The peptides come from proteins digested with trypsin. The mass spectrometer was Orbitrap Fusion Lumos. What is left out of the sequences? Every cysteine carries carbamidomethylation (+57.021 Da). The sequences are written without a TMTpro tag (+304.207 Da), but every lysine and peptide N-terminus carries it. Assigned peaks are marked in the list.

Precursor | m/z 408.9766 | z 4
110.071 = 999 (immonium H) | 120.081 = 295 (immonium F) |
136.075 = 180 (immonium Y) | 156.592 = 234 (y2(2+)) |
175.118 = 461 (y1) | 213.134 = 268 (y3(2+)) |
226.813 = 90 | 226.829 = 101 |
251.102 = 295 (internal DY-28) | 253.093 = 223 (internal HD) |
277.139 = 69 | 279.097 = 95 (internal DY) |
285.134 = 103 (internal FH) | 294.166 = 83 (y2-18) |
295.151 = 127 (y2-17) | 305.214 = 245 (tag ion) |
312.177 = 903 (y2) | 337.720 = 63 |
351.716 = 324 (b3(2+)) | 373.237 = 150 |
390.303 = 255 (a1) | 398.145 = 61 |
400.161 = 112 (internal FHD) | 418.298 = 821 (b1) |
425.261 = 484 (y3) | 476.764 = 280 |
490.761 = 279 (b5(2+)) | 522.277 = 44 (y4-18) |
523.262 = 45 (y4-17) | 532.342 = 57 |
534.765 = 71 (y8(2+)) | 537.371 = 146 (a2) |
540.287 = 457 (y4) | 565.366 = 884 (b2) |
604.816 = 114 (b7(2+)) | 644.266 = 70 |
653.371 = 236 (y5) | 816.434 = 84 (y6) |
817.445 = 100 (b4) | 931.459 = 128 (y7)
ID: LFHDYLDLHR
Reliability: secure, 99%
Other possibilities: -
Modified residues: only the fixed ones
Elemental formula: C70[13C]7H114N18[15N]2O19
Calculated mass: 1631.8745 Da
Precursor mass error: +1.7 ppm
Bonds covered: 9 of 9
Measured neutral mass: 1631.877 Da
Order not shown by the fragments: none